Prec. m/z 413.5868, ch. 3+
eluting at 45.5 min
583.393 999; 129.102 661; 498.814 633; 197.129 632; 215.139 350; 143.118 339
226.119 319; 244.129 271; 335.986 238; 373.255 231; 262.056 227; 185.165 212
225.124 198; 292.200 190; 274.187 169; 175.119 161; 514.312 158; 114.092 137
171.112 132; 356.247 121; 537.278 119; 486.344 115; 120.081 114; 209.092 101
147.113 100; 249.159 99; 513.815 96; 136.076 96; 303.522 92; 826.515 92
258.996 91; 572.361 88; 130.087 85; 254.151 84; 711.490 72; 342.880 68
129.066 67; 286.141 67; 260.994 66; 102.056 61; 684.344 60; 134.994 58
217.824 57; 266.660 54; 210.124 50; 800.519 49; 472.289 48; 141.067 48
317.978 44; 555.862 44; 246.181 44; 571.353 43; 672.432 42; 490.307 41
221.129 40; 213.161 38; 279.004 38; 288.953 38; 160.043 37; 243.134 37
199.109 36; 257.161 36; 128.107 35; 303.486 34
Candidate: ELGLDKPLVVR
P(correct): 99%
Other contenders: none
Formula: C56H99N15O16
Calculated mass: 1237.7394 Da
Precursor error: -0.7 ppm
Explained intensity: 38%
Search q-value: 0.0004
Fragment matches: a1 102.06; y1 175.12; a2 215.14; b2-H2O 225.12; b2 243.13; y2-NH3 257.16; y2 274.19; internal GLD 286.14; y5²⁺ 292.20; y6²⁺ 356.25; y3 373.26; y4 486.34; y9²⁺ 498.81; y5 583.39; y6 711.49; y7 826.52

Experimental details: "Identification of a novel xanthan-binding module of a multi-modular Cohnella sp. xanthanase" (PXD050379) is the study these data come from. The biological material was derived from Cohnella sp. Recorded for this sample: strain: 56 VKM B-36720; genome: JAZDQE000000000; material: culture supernatant (secretome); extract: in-gel tryptic digest. Digestion: trypsin. Measured on Q Exactive HF (HCD).